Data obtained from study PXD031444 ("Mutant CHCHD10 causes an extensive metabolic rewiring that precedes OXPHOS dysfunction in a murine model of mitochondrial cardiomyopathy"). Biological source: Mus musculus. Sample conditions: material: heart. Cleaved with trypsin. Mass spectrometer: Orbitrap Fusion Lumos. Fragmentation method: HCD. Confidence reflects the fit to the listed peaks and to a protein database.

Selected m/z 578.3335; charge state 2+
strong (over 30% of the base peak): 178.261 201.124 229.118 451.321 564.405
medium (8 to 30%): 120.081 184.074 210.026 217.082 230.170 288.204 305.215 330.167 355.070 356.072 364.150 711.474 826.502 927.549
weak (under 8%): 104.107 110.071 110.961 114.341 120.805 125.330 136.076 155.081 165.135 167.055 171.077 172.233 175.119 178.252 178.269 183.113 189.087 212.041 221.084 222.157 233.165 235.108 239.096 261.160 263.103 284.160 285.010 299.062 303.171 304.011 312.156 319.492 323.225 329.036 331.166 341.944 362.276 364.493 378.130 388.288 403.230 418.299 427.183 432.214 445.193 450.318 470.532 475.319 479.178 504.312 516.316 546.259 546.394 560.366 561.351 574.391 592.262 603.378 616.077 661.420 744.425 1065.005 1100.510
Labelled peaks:
451.321  y1
201.124  a2
564.405  y2
229.118  b2
711.474  y3
120.081  imm. F
826.502  y4
217.082  internal-TD
305.215  whole tag
364.150  internal-TDF
330.167  b3
927.549  y5
312.156  b3-18
427.183  b4-18
445.193  b4
233.165  internal-FL-28
235.108  internal-DF-28
263.103  internal-DF
189.087  internal-TD-28
261.160  internal-FL
592.262  b5
546.394  y2-18
Best match: DLTDFLK(+304.21) - very likely
Bond coverage: 5 of 6
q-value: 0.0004
Protein match: Collagen alpha-3(VI) chain (Col6a3, E9PWQ3)
Protein's organism: Mus musculus
Residues the ladder does not order: D1-L2